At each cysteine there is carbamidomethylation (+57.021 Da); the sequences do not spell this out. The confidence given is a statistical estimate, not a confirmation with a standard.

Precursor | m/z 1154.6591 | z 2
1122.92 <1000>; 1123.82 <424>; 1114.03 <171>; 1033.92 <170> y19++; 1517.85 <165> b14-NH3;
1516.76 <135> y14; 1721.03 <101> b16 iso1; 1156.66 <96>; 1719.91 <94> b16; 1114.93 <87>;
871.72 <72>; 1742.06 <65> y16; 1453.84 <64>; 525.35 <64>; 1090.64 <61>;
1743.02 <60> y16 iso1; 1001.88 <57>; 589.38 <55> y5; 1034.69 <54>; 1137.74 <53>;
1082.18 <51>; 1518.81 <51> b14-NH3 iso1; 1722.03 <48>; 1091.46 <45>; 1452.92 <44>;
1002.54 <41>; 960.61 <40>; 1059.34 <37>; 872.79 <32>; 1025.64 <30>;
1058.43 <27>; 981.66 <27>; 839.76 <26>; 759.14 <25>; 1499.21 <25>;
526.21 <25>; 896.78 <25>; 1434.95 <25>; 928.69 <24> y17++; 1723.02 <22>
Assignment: [Acetyl]-SLPLNPKPFLNGLTGKPVM[Oxidation]VK (highly likely, 90%)
PTMs: acetylation on the N-terminus and oxidation on M19; Chemical formula: C107H178N26O28S; Precursor mass error: +0.5 ppm; Share of listed intensity explained: 25%; From protein: Small nuclear ribonucleoprotein F (SNRPF, P62306); Measured neutral mass: 2307.304 Da; Residues whose order the peaks leave open: S1-L2, P3-L4, P6-K7, P8-K16, P17-K21

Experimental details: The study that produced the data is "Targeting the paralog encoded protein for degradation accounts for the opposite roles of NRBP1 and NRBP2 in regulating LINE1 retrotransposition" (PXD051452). Taxon: Homo sapiens. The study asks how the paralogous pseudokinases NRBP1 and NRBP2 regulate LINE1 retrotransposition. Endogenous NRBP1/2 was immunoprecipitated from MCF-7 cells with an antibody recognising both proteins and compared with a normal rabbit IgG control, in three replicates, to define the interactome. Recorded for this sample: strain: MCF-7; material: cells; extract: immunoprecipitate, in-gel trypsin digest. The sample was digested using trypsin. MS2 resolution: low (0.5 m/z tolerance).